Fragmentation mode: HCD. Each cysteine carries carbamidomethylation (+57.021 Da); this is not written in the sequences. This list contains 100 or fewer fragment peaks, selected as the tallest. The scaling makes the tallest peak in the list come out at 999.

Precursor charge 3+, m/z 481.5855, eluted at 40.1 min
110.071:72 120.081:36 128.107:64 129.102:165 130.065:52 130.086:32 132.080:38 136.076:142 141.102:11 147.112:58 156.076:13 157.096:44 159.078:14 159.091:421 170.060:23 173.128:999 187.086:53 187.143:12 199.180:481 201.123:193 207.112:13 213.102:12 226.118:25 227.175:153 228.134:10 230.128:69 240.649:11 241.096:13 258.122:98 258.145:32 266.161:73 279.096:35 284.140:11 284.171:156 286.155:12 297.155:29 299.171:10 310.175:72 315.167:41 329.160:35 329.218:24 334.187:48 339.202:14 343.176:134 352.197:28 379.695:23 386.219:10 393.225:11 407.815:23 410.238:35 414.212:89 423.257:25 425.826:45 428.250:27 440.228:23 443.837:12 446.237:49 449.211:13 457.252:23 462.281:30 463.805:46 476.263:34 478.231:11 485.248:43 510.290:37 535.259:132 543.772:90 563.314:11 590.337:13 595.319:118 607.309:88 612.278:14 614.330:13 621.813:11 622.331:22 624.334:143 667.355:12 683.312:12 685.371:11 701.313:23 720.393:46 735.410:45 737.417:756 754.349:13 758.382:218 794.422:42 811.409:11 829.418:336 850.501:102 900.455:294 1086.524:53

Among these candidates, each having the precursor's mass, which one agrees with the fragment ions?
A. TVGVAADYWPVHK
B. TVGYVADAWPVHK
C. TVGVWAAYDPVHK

C, which is TVGVWAAYDPVHK.

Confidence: 0.99
What each peak is: y1 147.112, y2 284.171, y4++ 240.649, y5 595.319, y6 758.382, y6++ 379.695, y7 829.418, y8 900.455, y9++ 543.772, y11++ 621.813, b2 201.123, b3 258.145, b6 614.330, b7 685.371, y1-H2O 129.102, y1-NH3 130.086, y2-H2O 266.161, y4-H2O 462.281, y7-H2O 811.409, y9-NH3++ 535.259, b4-H2O 339.202, b7-H2O 667.355, a2 173.128, internal VG 157.096, internal WA-CO 230.128, internal WA 258.122, internal YD 279.096, internal VW 286.155, internal WAA 329.160, internal PVH 334.187, internal GVW 343.176, internal GVWA 414.212, internal DPVH 449.211, immonium H 110.071, immonium Y 136.076, immonium W 159.091